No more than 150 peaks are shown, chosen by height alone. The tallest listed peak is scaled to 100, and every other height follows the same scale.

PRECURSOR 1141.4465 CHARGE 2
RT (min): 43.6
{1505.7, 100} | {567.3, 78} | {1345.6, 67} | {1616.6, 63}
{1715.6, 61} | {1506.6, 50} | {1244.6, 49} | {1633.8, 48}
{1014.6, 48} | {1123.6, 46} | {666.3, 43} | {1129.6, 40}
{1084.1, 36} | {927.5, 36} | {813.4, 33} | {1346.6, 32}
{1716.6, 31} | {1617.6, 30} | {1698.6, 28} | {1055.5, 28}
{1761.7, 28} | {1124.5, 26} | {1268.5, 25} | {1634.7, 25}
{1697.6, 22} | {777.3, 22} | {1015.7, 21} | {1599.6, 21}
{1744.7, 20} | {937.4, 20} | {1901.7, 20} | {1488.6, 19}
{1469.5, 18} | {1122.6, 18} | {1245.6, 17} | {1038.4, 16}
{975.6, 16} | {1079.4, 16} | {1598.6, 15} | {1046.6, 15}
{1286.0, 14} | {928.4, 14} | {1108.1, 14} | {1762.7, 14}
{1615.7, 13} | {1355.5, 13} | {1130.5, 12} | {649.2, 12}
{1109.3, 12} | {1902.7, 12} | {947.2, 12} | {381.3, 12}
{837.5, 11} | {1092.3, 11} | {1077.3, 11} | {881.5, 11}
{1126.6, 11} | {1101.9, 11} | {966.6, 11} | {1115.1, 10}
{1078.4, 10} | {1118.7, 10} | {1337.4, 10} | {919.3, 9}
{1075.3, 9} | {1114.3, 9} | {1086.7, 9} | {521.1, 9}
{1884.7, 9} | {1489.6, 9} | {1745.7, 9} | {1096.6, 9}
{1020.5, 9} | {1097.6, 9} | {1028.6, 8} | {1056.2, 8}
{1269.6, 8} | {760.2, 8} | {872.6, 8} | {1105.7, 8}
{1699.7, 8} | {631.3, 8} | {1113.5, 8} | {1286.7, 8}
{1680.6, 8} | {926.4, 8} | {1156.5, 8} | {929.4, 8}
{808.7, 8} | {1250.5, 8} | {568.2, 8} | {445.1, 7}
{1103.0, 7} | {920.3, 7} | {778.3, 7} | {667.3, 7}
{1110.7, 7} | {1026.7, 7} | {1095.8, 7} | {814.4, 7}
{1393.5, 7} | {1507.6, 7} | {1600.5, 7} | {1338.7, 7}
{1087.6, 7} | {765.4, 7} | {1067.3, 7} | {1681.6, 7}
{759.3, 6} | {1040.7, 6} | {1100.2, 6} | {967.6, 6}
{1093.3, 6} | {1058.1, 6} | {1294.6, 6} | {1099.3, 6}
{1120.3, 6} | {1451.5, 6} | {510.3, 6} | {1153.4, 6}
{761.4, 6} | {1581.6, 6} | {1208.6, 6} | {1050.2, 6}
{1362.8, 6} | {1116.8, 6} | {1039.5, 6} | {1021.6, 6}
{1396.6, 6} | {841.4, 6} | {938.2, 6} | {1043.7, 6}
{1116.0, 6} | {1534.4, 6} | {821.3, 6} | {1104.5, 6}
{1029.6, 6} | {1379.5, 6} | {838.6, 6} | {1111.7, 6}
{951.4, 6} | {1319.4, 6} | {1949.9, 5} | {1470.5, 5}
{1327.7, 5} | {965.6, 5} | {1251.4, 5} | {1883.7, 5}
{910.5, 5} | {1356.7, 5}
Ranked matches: {"DGC(cam)GMQQC(cam)TDDSNFVGEYAK": "99%"}
Modified residues: carbamidomethylation on C3 and carbamidomethylation on C8 | Theoretical neutral mass: 2280.8722 Da | Precursor error: +2.7 ppm | Matched intensity: 70% | Bond coverage: 17 of 19 | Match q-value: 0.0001 | Residues whose order the peaks leave open: Y18-K20
Peak identities:
y3 381.3
y4 510.3
y5 567.3
y6 666.3
y7 813.4
y8 927.5
y9 1014.6
y10 1129.6
y11 1244.6
y12 1345.6
y13 1505.7
y14 1633.8
y15 1761.7
y15 2+ 881.5
y16 2+ 947.2
y17 1949.9
y17 2+ 975.6
y18 2+ 1055.5
y19 2+ 1084.1
b5 521.1
b6 649.2
b7 777.3
b8 937.4
b9 1038.4
b10 1153.4
b11 1268.5
b12 1355.5
b13 1469.5
b14 1616.6
b15 1715.6
b17 1901.7
y8-NH3 910.5
y12-H2O 1327.7
y13-NH3 1488.6
y14-H2O 1615.7
b6-H2O 631.3
b7-H2O 759.3
b7-NH3 760.2
b8-H2O 919.3
b11-H2O 1250.5
b12-H2O 1337.4
b13-H2O 1451.5
b14-H2O 1598.6
b14-NH3 1599.6
b15-H2O 1697.6
b15-NH3 1698.6
b17-H2O 1883.7
b17-NH3 1884.7
a16 or y15-NH3 1744.7
y5 13C 568.2
y6 13C 667.3
b7 13C 778.3
y7 13C 814.4
y8 13C 928.4
b8 13C 938.2
y9 13C 1015.7
b9 13C 1039.5
y10 13C 1130.5
y11 13C 1245.6
b11 13C 1269.6
y12 13C 1346.6
b12 13C 1356.7
b13 13C 1470.5
y13-NH3 13C 1489.6
y13 13C 1506.6
b14-NH3 13C 1600.5
b14 13C 1617.6
y14 13C 1634.7
b15-NH3 13C 1699.7
b15 13C 1716.6
y15 13C 1762.7
b17 13C 1902.7

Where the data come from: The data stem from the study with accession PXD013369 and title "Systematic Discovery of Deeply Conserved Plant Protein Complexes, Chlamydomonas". The sample derives from Chlamydomonas reinhardtii. The sample: run type: fraction series; material: whole cells; fraction: 50. Proteins were proteolysed with trypsin. The experiment used CID for fragmentation. Fragment tolerance: 0.5 m/z.